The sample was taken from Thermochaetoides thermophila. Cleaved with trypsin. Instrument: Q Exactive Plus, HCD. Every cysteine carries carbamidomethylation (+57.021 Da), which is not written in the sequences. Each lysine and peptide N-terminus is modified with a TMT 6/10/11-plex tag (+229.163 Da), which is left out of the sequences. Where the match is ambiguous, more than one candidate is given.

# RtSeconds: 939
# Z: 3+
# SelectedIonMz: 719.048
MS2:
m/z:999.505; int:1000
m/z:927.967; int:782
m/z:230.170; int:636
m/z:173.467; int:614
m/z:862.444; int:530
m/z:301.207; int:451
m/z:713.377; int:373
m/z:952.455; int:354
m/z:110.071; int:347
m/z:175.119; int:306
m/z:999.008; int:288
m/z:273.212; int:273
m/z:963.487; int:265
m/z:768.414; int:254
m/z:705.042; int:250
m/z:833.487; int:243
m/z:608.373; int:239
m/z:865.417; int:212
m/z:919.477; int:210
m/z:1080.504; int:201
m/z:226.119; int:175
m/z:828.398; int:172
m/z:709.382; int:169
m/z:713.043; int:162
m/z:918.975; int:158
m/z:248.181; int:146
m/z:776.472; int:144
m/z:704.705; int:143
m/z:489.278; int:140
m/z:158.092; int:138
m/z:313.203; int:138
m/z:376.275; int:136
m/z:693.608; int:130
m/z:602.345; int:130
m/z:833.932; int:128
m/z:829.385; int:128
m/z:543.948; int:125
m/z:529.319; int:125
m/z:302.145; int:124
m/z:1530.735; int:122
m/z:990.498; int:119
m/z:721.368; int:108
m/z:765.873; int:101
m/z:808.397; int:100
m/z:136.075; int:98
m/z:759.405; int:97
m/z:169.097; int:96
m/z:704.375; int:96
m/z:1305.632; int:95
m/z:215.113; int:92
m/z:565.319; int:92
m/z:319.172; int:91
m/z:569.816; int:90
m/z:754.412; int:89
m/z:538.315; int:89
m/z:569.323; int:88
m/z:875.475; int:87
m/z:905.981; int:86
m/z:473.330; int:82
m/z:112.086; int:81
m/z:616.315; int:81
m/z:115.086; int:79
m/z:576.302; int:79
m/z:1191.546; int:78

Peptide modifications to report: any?
No, nothing to report.

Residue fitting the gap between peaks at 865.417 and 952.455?
The spacing comes out at 87.038. That corresponds to serine (S), residue mass 87.032.

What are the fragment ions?
y1+ +R at 175.12; y3+ +SG at 319.17; y5+ +GL at 489.28; y7+ +TM at 721.37; y8+ +S at 808.40; y9+ +G at 865.42; y10+ +S at 952.46; y11+ +Q at 1080.50; y13+ +PQ at 1305.63; y16+ +PAG at 1530.74; y16++ at 765.87; y19++ +PAR at 927.97; b1+ +A at 301.21; b4++ +PAR at 313.20; b9++ at 538.32; b10++ +Q at 602.35; b14++ at 768.41; b15++ +M at 833.93; b16++ +G at 862.44; b17++ +L at 918.98; y1-NH3+ at 158.09; y2-NH3+ at 215.11; y3-NH3+ at 302.15; y12-NH3+ at 1191.55; b4-NH3+ at 608.37; b6-NH3+ at 776.47; b7-NH3+ at 833.49; b13-NH3++ at 709.38; b14-H2O++ at 759.41; a1+ at 273.21; precursor-H2O+++ at 713.04; precursor-NH3+++ at 713.38; PA internal at 169.10; PQ internal at 226.12; immonium R-NH3 at 112.09; whole tag at 230.17; b17++ 13C at 919.48

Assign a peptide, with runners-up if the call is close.
#1 APARPAGPQQSGSTMGLSGR [secure]

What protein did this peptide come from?
LsmAD domain-containing protein (CTHT_0015730, G0S224, Chaetomium thermophilum), residues 620 to 639.

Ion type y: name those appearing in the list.
y1, y3, y5, y7, y8, y9, y10, y11, y13, y16 and y19.